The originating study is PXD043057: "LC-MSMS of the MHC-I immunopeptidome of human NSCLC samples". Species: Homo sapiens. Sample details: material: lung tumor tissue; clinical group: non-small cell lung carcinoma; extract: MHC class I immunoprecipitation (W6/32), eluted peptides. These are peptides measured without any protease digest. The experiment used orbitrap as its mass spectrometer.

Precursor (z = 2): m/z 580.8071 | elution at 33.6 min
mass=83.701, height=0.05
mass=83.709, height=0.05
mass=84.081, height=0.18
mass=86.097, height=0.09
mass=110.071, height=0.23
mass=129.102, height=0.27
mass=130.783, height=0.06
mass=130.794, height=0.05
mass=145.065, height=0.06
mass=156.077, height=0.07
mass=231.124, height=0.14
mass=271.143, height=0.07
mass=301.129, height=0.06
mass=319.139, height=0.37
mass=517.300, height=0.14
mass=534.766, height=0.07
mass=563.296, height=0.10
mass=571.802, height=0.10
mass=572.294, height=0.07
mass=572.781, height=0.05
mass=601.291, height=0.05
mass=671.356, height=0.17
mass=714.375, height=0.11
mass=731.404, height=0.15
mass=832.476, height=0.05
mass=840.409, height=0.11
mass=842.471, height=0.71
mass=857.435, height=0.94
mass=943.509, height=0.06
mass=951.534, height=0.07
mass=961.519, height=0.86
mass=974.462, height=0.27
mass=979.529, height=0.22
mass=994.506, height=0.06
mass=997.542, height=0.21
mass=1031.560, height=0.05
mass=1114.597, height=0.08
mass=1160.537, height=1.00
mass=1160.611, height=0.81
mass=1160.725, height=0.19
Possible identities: {"ERSDLIKHY": "99%"}
Mods: none
Theoretical neutral mass: 1159.5986 Da
Intensity explained: 47%
Bonds covered: 5 of 8
Organism: Homo sapiens
Neutral mass: 1159.600 Da
Order not fixed by the main ion series: R2-L5
Peak identities:
- 319.139: y2
- 1031.560: y8
- 601.291: b5
- 714.375: b6
- 842.471: b7
- 979.529: b8
- 301.129: y2-H2O
- 961.519: b8-H2O
- 951.534: a8
- 571.802: parent-H2O^2+
- 572.294: parent-NH3^2+
- 1160.611: parent
- 84.081: immonium K-NH3
- 86.097: immonium L/I
- 110.071: immonium H